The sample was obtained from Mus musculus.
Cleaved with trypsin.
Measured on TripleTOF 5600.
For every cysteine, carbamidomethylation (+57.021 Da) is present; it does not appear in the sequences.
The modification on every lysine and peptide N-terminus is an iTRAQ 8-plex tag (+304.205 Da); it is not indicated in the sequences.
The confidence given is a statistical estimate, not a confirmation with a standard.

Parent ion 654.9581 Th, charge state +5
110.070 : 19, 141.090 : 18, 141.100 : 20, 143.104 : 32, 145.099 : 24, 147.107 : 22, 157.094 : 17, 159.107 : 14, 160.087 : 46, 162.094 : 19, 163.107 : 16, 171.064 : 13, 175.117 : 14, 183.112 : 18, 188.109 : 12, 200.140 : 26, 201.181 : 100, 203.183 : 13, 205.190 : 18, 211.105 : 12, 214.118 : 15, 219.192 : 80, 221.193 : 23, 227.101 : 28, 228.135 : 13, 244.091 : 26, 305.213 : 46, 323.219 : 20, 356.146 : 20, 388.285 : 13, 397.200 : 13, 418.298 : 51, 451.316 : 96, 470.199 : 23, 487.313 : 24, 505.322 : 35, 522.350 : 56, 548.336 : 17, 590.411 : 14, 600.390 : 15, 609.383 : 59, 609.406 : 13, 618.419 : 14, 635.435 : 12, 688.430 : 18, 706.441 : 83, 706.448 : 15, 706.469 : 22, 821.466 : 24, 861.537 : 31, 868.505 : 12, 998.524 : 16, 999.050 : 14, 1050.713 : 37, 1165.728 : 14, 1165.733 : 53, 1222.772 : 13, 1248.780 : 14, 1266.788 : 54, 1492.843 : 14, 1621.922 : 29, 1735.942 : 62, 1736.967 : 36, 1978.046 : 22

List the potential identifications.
{"LSLKDTPEENM[+15.9949]EVNIQVPSAK": "high, 99%"}

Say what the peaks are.
intact tag (305.213); int. PEE (356.146); b_1 (418.298); y_1 (451.316); b_2-H2O (487.313); b_2 (505.322); y_2 (522.350); a_3 (590.411); y_3 (609.383); b_3 (618.419); y_4-H2O (688.430); y_4 (706.441); b_4 (1050.713); b_5 (1165.733); b_6-H2O (1248.780); b_6 (1266.788); b_9 (1621.922); b_10 (1735.942)

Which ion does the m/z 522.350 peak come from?
m/z 522.350 is due to y_2, that is, the last 2 residues (AK), charge 1+.

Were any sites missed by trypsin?
Number missed: 1, directly after K4.